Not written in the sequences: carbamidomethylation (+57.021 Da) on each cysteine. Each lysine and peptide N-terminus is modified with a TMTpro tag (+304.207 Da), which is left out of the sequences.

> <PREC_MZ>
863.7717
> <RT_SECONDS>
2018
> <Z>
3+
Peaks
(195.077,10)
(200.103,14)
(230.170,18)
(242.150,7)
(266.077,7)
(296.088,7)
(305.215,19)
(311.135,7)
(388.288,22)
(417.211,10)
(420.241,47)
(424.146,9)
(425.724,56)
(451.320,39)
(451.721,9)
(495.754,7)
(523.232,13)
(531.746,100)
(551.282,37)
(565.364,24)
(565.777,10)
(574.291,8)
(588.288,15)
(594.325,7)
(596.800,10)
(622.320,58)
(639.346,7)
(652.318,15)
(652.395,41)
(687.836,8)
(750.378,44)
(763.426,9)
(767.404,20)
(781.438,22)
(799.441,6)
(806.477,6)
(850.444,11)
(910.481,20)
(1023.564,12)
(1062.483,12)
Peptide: DMAQM(+15.99)NDLQAQLEESNK (90%)
Modifications: oxidation on M5
Monoisotopic mass: 2588.2707 Da
Precursor error: +8.7 ppm
Backbone bonds with an ion: 10 of 16
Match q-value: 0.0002
Protein match: Unconventional myosin-XVIIIa (Myo18a, D3ZFD0)
Organism: Rattus norvegicus
Neutral mass: 2588.293 Da
Residues whose order the peaks leave open: M5-Q11
Assigned peaks:
* 451.32 = y1
* 565.36 = y2
* 652.40 = y3
* 781.44 = y4
* 910.48 = y5
* 1023.56 = y6
* 420.24 = b1
* 551.28 = b2
* 622.32 = b3
* 750.38 = b4
* 763.43 = y4-18
* 1062.48 = b7-64
* 594.33 = a3
* 200.10 = internal AQ
* 242.15 = internal LQ
* 305.22 = cleaved tag

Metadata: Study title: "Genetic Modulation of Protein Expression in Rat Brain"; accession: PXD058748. Sample: Rattus norvegicus. For digestion, trypsin was used. The instrument in this experiment was Orbitrap Fusion; ions were fragmented by HCD.